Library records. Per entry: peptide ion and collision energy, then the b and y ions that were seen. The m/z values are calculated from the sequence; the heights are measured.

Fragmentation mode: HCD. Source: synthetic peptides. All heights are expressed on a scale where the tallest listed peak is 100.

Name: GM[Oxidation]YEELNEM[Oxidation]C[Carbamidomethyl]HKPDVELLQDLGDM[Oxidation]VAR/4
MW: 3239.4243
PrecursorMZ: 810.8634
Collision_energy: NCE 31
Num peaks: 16
175.119 20 y1
205.064 35 b2
246.156 12 y2
345.224 8 y3
368.127 12 b3
389.200 11 y7²⁺
492.260 13 y4
497.170 5 b4
607.287 14 y5
664.308 100 y6
739.297 5 b6
777.392 28 y7
892.419 46 y8
1020.478 21 y9
1054.442 19 b17²⁺
1232.527 17 b20²⁺

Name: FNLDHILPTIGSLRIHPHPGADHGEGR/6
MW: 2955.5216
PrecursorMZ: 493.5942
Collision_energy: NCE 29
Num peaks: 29
175.119 4 y1
181.095 4 y3²⁺
232.140 8 y2
262.119 18 b2
278.135 8 y5²⁺
299.139 16 y9³⁺
314.148 5 b5²⁺
335.649 2 y6²⁺
344.825 4 y10³⁺
361.183 3 y3
370.690 7 b6²⁺
377.176 40 y11³⁺
399.678 7 y8²⁺
418.204 22 y4
427.232 3 b7²⁺
448.204 100 y9²⁺
550.285 3 y15³⁺
565.260 7 y11²⁺
579.296 5 y16³⁺
598.303 36 y17³⁺
627.289 19 b5
635.998 27 y18³⁺
669.680 36 y19³⁺
702.031 19 y20³⁺
739.726 3 y21³⁺
740.373 17 b6
798.349 3 y8
853.457 4 b7
895.402 10 y9

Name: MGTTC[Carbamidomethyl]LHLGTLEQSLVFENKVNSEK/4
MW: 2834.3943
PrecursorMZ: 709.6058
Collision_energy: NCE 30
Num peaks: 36
147.113 29 y1
189.069 34 b2
290.117 12 b3
363.187 8 y3
401.173 5 b7²⁺
409.722 7 y7²⁺
465.249 8 y12³⁺
474.243 5 y8²⁺
477.230 23 y4
536.749 4 b10²⁺
547.777 33 y9²⁺
576.299 17 y5
597.312 27 y10²⁺
653.854 16 y11²⁺
697.370 18 y12²⁺
704.394 15 y6
724.715 13 y19³⁺
761.399 14 y13²⁺
762.409 12 y20³⁺
765.358 12 b14²⁺
815.753 14 y21³⁺
818.437 29 y7
825.920 17 y14²⁺
849.435 35 y22³⁺
882.462 8 y15²⁺
883.118 32 y23³⁺
897.104 18 b24³⁺
902.125 100 y24³⁺
947.479 26 y8
961.497 34 y17²⁺
1018.039 15 y18²⁺
1086.568 20 y19²⁺
1094.548 53 y9
1193.616 29 y10
1306.700 7 y11
1393.732 10 y12